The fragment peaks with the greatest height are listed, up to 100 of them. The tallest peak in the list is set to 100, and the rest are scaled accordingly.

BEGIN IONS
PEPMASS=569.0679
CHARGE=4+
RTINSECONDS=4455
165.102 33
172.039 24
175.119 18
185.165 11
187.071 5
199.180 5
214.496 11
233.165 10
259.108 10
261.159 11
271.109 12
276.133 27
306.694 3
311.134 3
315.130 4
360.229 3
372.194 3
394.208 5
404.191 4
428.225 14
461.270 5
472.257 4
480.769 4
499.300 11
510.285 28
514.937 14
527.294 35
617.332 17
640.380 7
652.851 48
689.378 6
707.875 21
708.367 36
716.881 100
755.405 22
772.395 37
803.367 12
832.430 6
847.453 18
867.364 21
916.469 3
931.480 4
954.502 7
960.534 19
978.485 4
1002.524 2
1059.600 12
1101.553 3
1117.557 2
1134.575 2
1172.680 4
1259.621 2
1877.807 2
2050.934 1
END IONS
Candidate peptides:
1. AREAVLDAQFLVLASDLGKEK (very strong, 99%)
Mods: none | Precursor error: -0.1 ppm | Explained intensity: 25% | From protein: Non-structural maintenance of chromosomes element 4 (Nsmce4a, G3XA30) | Position in protein: 124-144 | Taxon: Mus musculus | Precursor neutral mass: 2272.242 Da | Stretches of unproven order: A1-A4, A8-Q9, A14-S15, D16-L17, G18-K21
Fragment matches:
461.270 → y4
689.378 → y6
847.453 → y8
960.534 → y9
480.769 → y9++
1059.600 → y10
1172.680 → y11
428.225 → b4
527.294 → b5
640.380 → b6
755.405 → b7
954.502 → b9
1101.553 → b10
472.257 → y9-NH3++
499.300 → a5
315.130 → int(DAQ)
360.229 → int(FLV)

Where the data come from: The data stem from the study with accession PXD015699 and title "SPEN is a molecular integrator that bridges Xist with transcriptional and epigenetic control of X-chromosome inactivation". The material is from Mus musculus. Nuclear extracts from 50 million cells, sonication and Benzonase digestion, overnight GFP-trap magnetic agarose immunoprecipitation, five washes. Sample details: material: nuclear extract; extract: GFP-trap immunoprecipitate. Digestion: trypsin. MS instrument: Q Exactive HF-X | fragmentation: HCD.